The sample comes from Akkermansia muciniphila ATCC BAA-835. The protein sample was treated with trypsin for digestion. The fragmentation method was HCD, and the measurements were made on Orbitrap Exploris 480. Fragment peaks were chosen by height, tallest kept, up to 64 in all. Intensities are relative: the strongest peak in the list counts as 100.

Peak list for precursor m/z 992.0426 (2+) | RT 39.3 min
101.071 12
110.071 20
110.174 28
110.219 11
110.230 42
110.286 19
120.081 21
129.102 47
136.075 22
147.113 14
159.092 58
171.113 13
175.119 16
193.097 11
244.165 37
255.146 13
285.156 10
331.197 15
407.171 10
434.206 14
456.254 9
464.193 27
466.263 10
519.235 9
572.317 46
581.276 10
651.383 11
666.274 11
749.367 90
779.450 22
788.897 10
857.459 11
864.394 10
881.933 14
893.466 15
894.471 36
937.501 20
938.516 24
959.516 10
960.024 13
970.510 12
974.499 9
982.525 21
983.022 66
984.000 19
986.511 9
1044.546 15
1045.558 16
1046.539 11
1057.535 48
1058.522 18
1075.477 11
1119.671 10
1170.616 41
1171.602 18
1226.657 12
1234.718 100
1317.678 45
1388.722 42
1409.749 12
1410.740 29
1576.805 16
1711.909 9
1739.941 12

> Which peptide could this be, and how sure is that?
VAVPLRELLQDPAFCSPK - 99%

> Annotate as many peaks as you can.
- immonium Q, 101.07
- immonium F, 120.08
- y1-H2O, 129.10
- y1, 147.11
- b2, 171.11
- y2, 244.17
- y3, 331.20
- y4, 434.21
- y5, 581.28
- y7, 749.37
- y15^2+, 857.46
- y8, 864.39
- b11, 1234.72

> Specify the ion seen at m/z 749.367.
m/z 749.367, ion y7, the last 7 residues (PAFCSPK), charge 1+.

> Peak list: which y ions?
y1, y2, y3, y4, y5, y7, y8 and y15.

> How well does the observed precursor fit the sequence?
We calculate m/z 992.0402, so the error is +2.4 ppm.

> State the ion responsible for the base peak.
It is b11 at m/z 1234.718: the first 11 residues (VAVPLRELLQD), charge 1+.